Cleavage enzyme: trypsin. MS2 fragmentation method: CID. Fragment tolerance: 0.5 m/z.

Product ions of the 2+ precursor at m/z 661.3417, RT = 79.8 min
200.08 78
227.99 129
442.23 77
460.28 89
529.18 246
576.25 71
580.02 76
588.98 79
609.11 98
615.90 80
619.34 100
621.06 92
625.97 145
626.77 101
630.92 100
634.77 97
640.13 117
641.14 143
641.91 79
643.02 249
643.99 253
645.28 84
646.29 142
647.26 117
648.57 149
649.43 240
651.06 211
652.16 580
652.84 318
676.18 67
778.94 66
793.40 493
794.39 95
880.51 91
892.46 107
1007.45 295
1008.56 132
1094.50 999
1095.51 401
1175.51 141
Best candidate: NLSDVFWEAIK, 0.99
Elemental formula: C62H92N14O18 | Theoretical neutral mass: 1320.6714 Da | Precursor error: -1.9 ppm
What each peak is:
| m/z | ion |
|---|---|
| 200.08 | a2 |
| 227.99 | b2 |
| 442.23 | y4-H2O |
| 460.28 | y4 |
| 529.18 | b5 |
| 646.29 | y5 |
| 652.16 | precursor-H2O++ |
| 676.18 | b6 |
| 793.40 | y6 |
| 794.39 | y6 isotope |
| 892.46 | y7 |
| 1007.45 | y8 |
| 1008.56 | y8 isotope |
| 1094.50 | y9 |
| 1095.51 | y9 isotope |
| 1175.51 | b10 |